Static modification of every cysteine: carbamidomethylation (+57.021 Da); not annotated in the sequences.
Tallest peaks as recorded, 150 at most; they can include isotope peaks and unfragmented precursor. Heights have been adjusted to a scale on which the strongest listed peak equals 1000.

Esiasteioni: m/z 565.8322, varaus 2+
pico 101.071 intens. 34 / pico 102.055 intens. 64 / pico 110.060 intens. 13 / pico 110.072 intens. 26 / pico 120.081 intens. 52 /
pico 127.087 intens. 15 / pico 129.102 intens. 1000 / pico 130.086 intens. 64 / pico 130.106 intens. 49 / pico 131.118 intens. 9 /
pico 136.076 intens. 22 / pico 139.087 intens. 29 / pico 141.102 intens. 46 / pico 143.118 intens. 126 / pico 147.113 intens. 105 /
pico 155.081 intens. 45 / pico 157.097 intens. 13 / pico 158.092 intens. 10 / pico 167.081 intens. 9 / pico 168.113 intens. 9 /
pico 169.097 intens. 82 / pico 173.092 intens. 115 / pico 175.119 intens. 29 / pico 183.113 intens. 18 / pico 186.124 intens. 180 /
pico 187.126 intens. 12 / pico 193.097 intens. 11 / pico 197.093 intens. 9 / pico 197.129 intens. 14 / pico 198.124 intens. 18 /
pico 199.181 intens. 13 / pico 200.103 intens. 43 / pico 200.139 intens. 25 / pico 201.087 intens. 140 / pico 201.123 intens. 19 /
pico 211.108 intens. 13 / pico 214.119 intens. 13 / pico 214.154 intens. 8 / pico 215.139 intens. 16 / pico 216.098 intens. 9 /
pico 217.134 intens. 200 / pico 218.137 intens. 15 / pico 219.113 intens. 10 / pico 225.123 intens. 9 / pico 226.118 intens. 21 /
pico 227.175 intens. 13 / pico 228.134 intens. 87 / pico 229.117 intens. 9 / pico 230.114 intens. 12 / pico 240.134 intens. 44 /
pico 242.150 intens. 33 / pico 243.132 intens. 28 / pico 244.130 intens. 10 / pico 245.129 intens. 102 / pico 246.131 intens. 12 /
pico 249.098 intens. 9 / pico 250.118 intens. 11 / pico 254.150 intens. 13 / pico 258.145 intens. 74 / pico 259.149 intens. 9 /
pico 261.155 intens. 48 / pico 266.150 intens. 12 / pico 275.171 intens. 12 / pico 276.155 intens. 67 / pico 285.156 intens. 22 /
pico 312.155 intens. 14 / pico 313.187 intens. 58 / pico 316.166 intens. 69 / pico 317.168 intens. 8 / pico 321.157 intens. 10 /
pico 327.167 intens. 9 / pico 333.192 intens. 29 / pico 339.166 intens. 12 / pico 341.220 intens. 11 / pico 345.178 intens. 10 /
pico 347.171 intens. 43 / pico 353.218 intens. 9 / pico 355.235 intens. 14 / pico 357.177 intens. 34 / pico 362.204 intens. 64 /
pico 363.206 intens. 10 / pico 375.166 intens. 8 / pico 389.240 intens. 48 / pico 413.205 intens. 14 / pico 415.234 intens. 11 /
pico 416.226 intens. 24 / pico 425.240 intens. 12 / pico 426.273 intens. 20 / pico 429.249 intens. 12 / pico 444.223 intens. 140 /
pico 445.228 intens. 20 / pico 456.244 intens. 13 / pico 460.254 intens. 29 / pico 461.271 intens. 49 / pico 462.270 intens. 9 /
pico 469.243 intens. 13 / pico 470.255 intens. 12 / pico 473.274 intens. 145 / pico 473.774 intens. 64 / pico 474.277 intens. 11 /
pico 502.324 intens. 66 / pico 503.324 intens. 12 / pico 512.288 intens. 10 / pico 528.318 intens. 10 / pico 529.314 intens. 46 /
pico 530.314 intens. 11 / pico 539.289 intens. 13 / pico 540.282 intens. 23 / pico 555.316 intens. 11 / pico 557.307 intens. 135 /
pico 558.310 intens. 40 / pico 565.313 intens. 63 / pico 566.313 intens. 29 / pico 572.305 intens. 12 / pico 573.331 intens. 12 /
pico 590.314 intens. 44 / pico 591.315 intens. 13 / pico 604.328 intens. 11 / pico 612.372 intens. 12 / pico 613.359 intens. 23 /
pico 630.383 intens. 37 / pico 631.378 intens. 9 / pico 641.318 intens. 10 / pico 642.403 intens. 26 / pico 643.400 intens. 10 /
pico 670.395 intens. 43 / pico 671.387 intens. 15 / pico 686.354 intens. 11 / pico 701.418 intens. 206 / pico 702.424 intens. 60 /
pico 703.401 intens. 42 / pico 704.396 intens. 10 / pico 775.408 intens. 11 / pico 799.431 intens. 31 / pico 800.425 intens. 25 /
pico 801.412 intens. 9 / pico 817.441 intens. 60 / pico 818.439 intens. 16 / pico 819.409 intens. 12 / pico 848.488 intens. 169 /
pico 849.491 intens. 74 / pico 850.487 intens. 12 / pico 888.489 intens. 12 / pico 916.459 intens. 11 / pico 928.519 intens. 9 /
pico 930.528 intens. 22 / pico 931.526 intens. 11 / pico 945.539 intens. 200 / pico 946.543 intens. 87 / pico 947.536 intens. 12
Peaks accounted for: {"147.113": "y(1) +K", "276.155": "y(2) +E", "389.240": "y(3) +L", "502.324": "y(4) +L", "630.383": "y(5) +Q", "701.418": "y(6) +A", "848.488": "y(7) +F", "945.539": "y(8) +P", "473.274": "y(8)²⁺", "186.124": "b(2) +GK", "129.102": "y(1)-H2O", "130.086": "y(1)-NH3", "258.145": "y(2)-H2O", "612.372": "y(5)-H2O", "613.359": "y(5)-NH3", "928.519": "y(8)-NH3", "528.318": "y(9)-H2O²⁺", "168.113": "b(2)-H2O", "169.097": "b(2)-NH3", "266.150": "b(3)-NH3", "313.187": "int(AQL)", "316.166": "int(PFA)", "347.171": "int(FAQ)", "355.235": "int(QLL)", "426.273": "int(AQLL)", "444.223": "int(PFAQ)", "460.254": "int(FAQL)", "557.307": "int(PFAQL)", "670.395": "int(PFAQLL)", "101.071": "imm(Q)", "102.055": "imm(E)", "120.081": "imm(F)", "130.106": "y(1)-H2O+i", "187.126": "b(2)+i", "259.149": "y(2)-H2O+i", "317.168": "int(PFA)+i", "445.228": "int(PFAQ)+i", "473.774": "y(8)²⁺+i", "474.277": "y(8)²⁺+2i", "503.324": "y(4)+i", "558.310": "int(PFAQL)+i", "702.424": "y(6)+i", "849.491": "y(7)+i", "946.543": "y(8)+i"}
Suggested sequence: GKPFAQLLEK
Reliability: 99%
Modifications: none | Calculated mass: 1129.6495 Da | Error: +0.3 ppm | Neutral mass: 1129.650 Da | Order not fixed by the main ion series: G1-K2

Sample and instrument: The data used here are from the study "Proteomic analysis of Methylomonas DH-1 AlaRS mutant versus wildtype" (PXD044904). The sample comes from Methylomonas sp. Recorded for this sample: strain: DH-1; material: cells; medium: nitrate mineral salts medium with 20% methane. Digestion was done with trypsin. MS2 spectra: HCD, acquired on Q Exactive Plus.